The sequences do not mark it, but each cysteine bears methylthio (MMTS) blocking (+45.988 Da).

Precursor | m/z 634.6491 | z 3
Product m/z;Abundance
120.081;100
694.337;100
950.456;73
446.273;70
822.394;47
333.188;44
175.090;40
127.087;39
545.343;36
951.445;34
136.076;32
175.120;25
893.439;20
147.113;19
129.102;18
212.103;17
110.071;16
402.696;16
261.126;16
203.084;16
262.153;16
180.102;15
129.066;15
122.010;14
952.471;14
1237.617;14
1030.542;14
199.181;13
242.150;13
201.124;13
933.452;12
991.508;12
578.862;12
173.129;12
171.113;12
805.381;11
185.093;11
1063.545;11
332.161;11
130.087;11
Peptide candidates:
#1 AMTTFLSSLGAQCVIASR	99%
Modifications: only the fixed ones
Elemental formula: C80H136N22O25S3
Calculated mass: 1900.9209 Da
Mass error: +2.4 ppm
Intensity explained: 71%
From protein: 2,4-dienoyl-CoA reductase [(3E)-enoyl-CoA-producing], mitochondrial (Decr1, Q64591)
Location: 74-91
Organism: Rattus norvegicus
Neutral mass: 1900.925 Da
Residues the ladder does not order: A1-M2, T3-L6
Peak labels: F immonium at 120.081, int. GA at 129.066, int. LG at 171.113, int. LS-CO at 173.129, a2 at 175.090, y1 at 175.120, int. LS at 201.124, b2 at 203.084, int. LGA at 242.150, y2 at 262.153, y3 at 333.188, y7-H2O 2+ at 402.696, y4 at 446.273, y5 at 545.343, y6 at 694.337, y7-NH3 at 805.381, y7 at 822.394, y8 at 893.439, y9 at 950.456, b9 at 952.471, b10-H2O at 991.508, y10 at 1063.545, y12 at 1237.617

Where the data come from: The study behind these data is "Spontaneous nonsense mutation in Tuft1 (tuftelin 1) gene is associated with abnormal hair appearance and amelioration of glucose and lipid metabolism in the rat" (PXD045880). Sample origin: Rattus norvegicus. Enzyme used for proteolysis: trypsin. Instrument: Orbitrap Exploris 480 (fragmentation by HCD).